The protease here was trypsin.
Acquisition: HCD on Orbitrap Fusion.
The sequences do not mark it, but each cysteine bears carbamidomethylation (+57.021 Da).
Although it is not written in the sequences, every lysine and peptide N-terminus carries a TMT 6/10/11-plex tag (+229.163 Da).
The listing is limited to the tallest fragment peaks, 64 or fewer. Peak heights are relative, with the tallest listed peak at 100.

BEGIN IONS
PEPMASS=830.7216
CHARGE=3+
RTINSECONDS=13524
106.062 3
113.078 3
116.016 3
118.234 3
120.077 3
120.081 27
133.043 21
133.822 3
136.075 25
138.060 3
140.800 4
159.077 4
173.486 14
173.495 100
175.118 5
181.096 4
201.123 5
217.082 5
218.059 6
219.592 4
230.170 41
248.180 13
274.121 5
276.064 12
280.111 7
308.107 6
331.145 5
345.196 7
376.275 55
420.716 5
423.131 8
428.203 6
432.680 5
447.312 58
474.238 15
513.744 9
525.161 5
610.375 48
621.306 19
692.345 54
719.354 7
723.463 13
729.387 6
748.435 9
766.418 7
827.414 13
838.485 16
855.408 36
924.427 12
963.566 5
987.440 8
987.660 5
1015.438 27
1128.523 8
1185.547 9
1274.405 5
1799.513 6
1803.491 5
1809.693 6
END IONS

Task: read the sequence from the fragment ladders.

The precursor at m/z 830.7216, charge 3+, has a neutral mass of 2489.143 Da.

Stepping through the y ions from the C-terminus, beginning from water plus a proton (19.018):
y1 376.275: +357.257 = K(+229.16)
y2 447.312: +71.037 = A
y3 610.375: +163.063 = Y
y4 723.463: +113.088 = L/I
y5 838.485: +115.022 = D
Last y -> MH+ (whole peptide): 1651.67 = a gap of unknown composition

Reading from the N-terminal end, the b series starts at a proton (1.007):
b1 345.196: +344.189 = D with the terminal +229.16
b2 474.238: +129.042 = E
b3 621.306: +147.068 = F
b4 692.345: +71.039 = A
b5 855.408: +163.063 = Y
b6 1015.438: +160.030 = C(+57.02)
b7 1128.523: +113.085 = L/I
b8 1185.547: +57.024 = G

Given the precursor mass, the b ion at 1185.547 and the y ion at 838.485 break bonds that are 467.13 apart: a gap of unknown composition

Result: DEFAYCLG<gap 467.13>DLYAK, incomplete where a mass is shown. L is written for L/I.

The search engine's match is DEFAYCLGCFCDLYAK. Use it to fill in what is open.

C[Carbamidomethyl]FC[Carbamidomethyl] weighs 467.130, for the gap of 467.13.
The whole peptide comes to 2489.147 Da, against 2489.143 measured.

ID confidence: secure, 99%
Fragment assignments: 376.275 is y1; 447.312 is y2; 610.375 is y3; 723.463 is y4; 838.485 is y5; 345.196 is b1; 474.238 is b2; 621.306 is b3; 692.345 is b4; 855.408 is b5; 1015.438 is b6; 1128.523 is b7; 1185.547 is b8; 827.414 is a5; 987.440 is a6; 218.059 is GC internal; 274.121 is CL internal; 276.064 is CD internal; 280.111 is CF-CO internal; 308.107 is CF internal; 331.145 is CLG internal; 423.131 is FCD internal; 525.161 is GCFC internal; 120.081 is imm. F; 133.043 is imm. C(cam); 136.075 is imm. Y; 230.170 is whole tag